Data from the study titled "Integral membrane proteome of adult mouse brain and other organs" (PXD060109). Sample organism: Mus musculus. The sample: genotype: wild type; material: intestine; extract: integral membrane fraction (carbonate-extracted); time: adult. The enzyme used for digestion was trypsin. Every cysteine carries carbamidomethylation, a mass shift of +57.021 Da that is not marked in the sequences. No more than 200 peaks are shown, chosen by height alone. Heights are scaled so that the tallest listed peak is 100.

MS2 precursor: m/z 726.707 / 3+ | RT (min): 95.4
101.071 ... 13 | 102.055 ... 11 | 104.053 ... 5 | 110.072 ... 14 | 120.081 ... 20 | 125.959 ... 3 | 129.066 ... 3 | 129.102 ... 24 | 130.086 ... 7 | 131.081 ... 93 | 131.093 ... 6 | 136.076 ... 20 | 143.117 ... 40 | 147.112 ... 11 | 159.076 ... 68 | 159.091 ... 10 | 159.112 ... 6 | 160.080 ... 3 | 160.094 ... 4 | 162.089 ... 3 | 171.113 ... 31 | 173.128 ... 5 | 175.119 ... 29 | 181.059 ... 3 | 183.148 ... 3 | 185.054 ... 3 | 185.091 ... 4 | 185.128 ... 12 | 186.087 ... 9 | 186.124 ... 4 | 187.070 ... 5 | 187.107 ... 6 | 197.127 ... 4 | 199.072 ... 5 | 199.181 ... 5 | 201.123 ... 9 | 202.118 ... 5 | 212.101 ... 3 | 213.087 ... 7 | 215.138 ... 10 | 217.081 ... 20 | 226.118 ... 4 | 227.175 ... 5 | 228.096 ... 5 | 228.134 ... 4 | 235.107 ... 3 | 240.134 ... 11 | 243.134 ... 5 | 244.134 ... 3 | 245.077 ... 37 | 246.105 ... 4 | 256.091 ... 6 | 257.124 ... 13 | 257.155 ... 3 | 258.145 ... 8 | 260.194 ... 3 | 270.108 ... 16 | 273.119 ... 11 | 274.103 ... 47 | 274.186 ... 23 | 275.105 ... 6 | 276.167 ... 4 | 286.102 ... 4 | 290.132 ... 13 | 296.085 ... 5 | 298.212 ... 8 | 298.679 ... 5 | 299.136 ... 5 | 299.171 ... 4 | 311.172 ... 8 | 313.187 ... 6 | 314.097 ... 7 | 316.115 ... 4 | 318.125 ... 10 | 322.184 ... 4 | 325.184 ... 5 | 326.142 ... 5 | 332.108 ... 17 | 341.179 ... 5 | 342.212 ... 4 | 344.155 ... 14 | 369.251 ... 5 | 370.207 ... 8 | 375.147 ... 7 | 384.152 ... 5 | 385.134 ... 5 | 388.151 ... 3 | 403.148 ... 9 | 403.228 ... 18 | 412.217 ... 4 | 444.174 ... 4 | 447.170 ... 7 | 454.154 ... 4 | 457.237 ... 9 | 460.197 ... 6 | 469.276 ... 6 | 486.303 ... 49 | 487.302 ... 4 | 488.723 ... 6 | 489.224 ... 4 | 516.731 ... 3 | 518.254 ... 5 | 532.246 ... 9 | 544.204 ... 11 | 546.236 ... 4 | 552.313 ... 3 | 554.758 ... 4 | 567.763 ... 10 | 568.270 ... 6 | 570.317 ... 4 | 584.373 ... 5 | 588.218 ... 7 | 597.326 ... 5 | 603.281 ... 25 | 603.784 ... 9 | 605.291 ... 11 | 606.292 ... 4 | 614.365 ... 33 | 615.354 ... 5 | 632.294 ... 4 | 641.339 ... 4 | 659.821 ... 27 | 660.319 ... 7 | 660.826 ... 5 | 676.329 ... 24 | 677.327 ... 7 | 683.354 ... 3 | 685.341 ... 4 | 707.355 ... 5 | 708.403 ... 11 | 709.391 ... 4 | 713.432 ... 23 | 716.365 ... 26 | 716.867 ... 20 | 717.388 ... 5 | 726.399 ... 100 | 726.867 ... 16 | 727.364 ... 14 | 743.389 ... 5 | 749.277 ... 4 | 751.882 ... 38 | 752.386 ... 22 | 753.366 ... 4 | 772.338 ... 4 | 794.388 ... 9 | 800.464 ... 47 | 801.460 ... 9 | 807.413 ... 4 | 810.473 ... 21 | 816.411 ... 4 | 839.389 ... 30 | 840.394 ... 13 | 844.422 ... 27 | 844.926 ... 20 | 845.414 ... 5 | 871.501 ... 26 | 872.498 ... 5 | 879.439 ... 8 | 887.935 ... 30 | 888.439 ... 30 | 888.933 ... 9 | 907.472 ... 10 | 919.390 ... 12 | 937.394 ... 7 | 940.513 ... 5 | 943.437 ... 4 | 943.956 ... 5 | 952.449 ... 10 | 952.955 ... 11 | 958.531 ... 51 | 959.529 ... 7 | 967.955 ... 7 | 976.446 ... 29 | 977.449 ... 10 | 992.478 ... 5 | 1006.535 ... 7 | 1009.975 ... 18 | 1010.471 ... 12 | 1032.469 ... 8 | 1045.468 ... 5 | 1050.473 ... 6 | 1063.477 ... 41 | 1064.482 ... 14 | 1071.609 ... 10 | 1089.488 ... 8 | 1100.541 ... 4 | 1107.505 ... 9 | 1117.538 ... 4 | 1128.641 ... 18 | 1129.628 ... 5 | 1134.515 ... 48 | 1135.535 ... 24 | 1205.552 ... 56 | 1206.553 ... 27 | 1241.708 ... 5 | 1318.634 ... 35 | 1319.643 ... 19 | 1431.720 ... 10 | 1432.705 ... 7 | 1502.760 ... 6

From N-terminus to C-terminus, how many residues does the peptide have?
A total of 22 residues.

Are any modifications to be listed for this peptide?
Yes, this peptide carries oxidation on M10.

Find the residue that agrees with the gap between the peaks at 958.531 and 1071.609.
The distance between the peaks is 113.078, which fits the residue mass of leucine or isoleucine (L/I), 113.084.

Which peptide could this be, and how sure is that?
AVSASDTGTM[Oxidation]LGLSASVQPLTR 0.99

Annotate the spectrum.
y1 175.119
y2 276.167
y4 486.303
y5 614.365
y6 713.432
y7 800.464
y8 871.501
y9 958.531
y10 1071.609
y11 1128.641
b2 171.113
b3 258.145
b7 632.294
b10 937.394
b11 1050.473
b12 1107.505
y3-H2O 2+ 186.124
y4-NH3 469.276
y5-H2O 2+ 298.679
y5-NH3 2+ 299.171
y9-H2O 940.513
b3-H2O 240.134
b4-H2O 311.172
b10-H2O 919.390
b11-H2O 1032.469
b12-H2O 1089.488
a2 143.117
int(SVQP) 412.217
imm(Q) 101.071
imm(M) 104.053
y7 13C 801.460
y8 13C 872.498
y9 13C 959.529
Likely co-fragmented peptide: SADESGQALLAASHYASDEVR (3+, m/z 726.34): b2 159.076, b3 274.103, y2 274.186, b4 403.148, y3 403.228, y4 518.254, y5 605.291, y6 676.329, y7 839.389, y8 976.446, y9 1063.477, y10 1134.515, y11 1205.552, y12 1318.634, y13 1431.720, y14 1502.760